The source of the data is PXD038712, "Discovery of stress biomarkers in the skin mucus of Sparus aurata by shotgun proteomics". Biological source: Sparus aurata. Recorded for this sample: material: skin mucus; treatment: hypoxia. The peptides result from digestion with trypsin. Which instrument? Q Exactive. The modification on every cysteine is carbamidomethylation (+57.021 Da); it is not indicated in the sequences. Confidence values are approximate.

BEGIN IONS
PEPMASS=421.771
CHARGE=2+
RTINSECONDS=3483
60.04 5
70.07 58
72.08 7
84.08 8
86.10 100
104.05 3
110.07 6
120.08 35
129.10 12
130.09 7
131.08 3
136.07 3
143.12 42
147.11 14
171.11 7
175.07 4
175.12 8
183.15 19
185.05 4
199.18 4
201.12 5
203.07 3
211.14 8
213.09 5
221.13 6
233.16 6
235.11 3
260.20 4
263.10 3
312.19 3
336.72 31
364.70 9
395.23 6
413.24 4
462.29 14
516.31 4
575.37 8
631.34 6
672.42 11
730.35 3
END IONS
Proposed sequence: GLPITTIK
Probability: 0.50
Alternatives: GIPITTIK - 0.50
The sequence fits with Ile and with Leu.
Observed mass: 841.527 Da
Fragment matches for the first candidate: y1 = 147.11 | y2 = 260.20 | y4 = 462.29 | y5 = 575.37 | y6 = 672.42 | y6++ = 336.72 | b2 = 171.11 | y1-H2O = 129.10 | y1-NH3 = 130.09 | a2 = 143.12 | internal LP-CO = 183.15 | internal LP = 211.14 | internal PIT = 312.19 | internal PITT = 413.24 | immonium P = 70.07 | immonium K-NH3 = 84.08 | immonium L/I = 86.10